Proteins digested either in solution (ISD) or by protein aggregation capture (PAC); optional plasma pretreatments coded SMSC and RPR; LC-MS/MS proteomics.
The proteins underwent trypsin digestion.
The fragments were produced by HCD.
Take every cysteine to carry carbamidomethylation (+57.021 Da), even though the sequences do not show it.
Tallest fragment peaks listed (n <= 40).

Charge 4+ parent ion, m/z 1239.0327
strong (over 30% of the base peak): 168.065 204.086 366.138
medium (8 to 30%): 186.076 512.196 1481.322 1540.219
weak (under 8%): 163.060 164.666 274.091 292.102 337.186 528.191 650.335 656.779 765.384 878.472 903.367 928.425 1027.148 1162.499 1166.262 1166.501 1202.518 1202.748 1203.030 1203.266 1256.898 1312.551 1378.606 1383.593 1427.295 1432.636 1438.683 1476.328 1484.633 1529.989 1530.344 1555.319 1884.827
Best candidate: AEIHGGSLINLTWTAPGDDYDHGTAHK plus an N-glycan near 2077 Da; its composition is open, 0.90
Annotation: 650.34 = y6 | 928.43 = y8 | 1312.55 = y12 | 656.78 = y12²⁺ | 1383.59 = y13 | 1484.63 = y14 | 765.38 = b8 | 878.47 = b9 | 168.07 = HexNAc-2H2O | 186.08 = HexNAc-H2O | 204.09 = HexNAc | 366.14 = HexHexNAc | 512.20 = HexHexNAcFuc | 528.19 = Hex2HexNAc | 1027.15 = Y1³⁺ | 1256.90 = Y5³⁺ | 1438.68 = Y0²⁺ | 1540.22 = Y1²⁺